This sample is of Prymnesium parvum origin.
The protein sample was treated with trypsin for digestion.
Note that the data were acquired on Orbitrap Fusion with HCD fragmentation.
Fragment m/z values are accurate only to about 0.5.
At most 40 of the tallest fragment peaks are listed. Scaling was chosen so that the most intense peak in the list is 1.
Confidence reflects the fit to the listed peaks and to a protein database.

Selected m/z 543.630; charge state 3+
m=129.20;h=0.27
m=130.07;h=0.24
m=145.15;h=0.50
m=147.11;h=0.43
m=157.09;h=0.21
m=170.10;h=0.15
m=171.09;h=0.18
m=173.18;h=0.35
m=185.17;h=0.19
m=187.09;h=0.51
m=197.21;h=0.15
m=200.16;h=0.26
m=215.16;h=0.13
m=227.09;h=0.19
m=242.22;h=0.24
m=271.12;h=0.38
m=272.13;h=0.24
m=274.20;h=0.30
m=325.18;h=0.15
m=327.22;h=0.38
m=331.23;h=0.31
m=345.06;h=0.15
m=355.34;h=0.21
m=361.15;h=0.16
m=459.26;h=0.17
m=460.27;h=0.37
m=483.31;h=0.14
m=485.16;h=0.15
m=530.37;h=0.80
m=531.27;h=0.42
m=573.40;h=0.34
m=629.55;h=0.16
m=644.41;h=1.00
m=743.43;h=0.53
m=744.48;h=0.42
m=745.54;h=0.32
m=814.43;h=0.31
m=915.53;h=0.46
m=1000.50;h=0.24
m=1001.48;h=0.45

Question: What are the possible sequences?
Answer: KLLQESGEDVAQAIK (99%)

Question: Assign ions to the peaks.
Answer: 129.20 [y1-H2O], 147.11 [y1], 242.22 [b2 or y2-H2O], 327.22 [a3], 331.23 [y3], 355.34 [b3], 459.26 [y4], 483.31 [b4], 530.37 [y5], 629.55 [y6 or y12-NH3++], 1000.50 [b9]

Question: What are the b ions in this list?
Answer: b3, b4 and b9.